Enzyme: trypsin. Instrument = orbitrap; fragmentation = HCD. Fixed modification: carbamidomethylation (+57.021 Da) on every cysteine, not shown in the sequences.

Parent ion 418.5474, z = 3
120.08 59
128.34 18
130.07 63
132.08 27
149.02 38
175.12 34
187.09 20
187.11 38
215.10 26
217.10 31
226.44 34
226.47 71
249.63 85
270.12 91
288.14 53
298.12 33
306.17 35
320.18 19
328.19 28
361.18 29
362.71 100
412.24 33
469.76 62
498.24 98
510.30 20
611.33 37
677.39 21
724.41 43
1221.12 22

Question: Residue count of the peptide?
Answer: The peptide is 10 residues long.

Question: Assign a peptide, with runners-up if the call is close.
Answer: EWDVLLHADR (very strong)

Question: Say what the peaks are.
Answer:
175.12 y(1)
187.11 DV-CO internal
215.10 DV internal
249.63 y(4) 2+
288.14 a(2)
298.12 b(2)-H2O
306.17 y(5) 2+
328.19 DVL internal
361.18 y(3)
362.71 y(6) 2+
412.24 y(7) 2+
469.76 y(8) 2+
498.24 y(4)
611.33 y(5)
724.41 y(6)

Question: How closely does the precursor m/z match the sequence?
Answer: Referenced to the computed m/z of 418.5473, the error is +0.3 ppm.

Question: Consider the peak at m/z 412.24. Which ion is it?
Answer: m/z 412.24 corresponds to y(7) 2+, i.e. the last 7 residues (VLLHADR), charge 2+.